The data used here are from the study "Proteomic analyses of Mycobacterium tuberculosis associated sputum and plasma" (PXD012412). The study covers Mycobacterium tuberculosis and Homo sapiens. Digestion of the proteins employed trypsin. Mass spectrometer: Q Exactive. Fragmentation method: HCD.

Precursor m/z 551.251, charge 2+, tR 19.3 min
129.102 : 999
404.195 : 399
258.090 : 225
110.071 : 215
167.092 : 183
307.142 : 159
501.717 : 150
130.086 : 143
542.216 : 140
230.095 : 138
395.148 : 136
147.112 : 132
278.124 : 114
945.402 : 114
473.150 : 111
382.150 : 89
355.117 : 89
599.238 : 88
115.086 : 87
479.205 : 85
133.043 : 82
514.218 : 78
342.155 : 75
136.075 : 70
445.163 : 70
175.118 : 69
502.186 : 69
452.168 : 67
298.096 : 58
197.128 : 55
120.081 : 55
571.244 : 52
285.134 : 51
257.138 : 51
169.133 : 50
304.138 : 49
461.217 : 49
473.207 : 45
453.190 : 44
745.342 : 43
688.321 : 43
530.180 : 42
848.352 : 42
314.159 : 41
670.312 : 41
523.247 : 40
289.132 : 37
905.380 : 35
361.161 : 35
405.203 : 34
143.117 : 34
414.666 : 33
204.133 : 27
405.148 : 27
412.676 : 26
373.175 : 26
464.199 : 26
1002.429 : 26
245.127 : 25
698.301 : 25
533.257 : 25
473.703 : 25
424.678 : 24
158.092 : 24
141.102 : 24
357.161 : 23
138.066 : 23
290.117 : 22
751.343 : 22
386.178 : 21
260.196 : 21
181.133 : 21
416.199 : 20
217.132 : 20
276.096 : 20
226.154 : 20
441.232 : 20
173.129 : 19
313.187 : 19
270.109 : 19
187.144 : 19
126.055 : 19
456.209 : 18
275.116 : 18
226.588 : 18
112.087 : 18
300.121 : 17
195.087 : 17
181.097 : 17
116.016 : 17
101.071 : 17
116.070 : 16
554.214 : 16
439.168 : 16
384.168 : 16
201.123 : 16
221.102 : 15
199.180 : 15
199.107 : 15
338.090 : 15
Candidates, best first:
* VPC(+57.02)H(+57.02)FPC(+57.02)K	0.65
* (+57.02)-VPC(+57.02)HFPC(+57.02)K	0.05
The fragments leave the site open.
Marked peaks for the first candidate: 147.112 [y1], 307.142 [y2], 404.195 [y3], 745.342 [y5], 373.175 [y5²⁺], 905.380 [y6], 453.190 [y6²⁺], 1002.429 [y7], 501.717 [y7²⁺], 197.128 [b2], 357.161 [b3], 698.301 [b5], 129.102 [y1-H2O], 130.086 [y1-NH3], 289.132 [y2-H2O], 290.117 [y2-NH3], 169.133 [a2], 670.312 [a5], 452.168 [internal PC(+57.02)H(+57.02)], 502.186 [internal C(+57.02)H(+57.02)F], 599.238 [internal PC(+57.02)H(+57.02)F], 110.071 [imm H], 120.081 [imm F], 133.043 [imm C(cam)]